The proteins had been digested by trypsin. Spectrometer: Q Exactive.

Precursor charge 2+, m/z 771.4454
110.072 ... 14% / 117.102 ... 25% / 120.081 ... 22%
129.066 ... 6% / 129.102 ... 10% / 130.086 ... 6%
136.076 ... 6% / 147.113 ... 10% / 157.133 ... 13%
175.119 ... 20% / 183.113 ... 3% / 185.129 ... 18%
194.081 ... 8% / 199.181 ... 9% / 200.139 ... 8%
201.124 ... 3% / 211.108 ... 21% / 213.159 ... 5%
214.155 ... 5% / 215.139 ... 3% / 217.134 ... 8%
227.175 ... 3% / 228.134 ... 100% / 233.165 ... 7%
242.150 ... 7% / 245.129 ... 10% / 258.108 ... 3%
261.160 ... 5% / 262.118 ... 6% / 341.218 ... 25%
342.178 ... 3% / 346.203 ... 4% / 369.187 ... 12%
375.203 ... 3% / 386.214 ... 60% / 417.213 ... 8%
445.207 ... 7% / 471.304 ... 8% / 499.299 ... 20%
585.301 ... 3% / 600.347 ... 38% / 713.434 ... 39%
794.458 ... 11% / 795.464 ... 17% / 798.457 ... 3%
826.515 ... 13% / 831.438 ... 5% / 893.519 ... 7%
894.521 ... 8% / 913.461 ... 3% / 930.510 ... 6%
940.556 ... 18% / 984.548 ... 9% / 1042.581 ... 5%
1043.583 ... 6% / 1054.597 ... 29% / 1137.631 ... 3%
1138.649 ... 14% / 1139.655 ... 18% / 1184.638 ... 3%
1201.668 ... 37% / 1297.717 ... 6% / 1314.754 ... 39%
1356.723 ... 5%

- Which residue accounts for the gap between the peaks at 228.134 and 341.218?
  The residue matching the gap of 113.084 is leucine or isoleucine (L/I), residue mass 113.084.

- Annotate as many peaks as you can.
  immonium F at 120.081; y1 at 175.119; internal-LL-CO at 199.181; a2 at 200.139; b2-NH3 at 211.108; internal-QL-CO at 214.155; internal-LT at 215.139; internal-LL at 227.175; b2 at 228.134; internal-LF-CO at 233.165; internal-QL at 242.150; internal-LF at 261.160; internal-FN at 262.118; b3 at 341.218; internal-NNL at 342.178; y3-NH3 at 369.187; internal-LFN at 375.203; y3 at 386.214; y4 at 499.299; b5-NH3 at 585.301; y5 at 600.347; y6 at 713.434; y7 at 826.515; y8 at 940.556; b9 at 1043.583; y9 at 1054.597; b10-NH3 at 1139.655; y10-NH3 at 1184.638; y10 at 1201.668; y11-NH3 at 1297.717; y11 at 1314.754

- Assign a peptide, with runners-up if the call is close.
  VQLFNNLLTLPNR
Estimated confidence: 0.99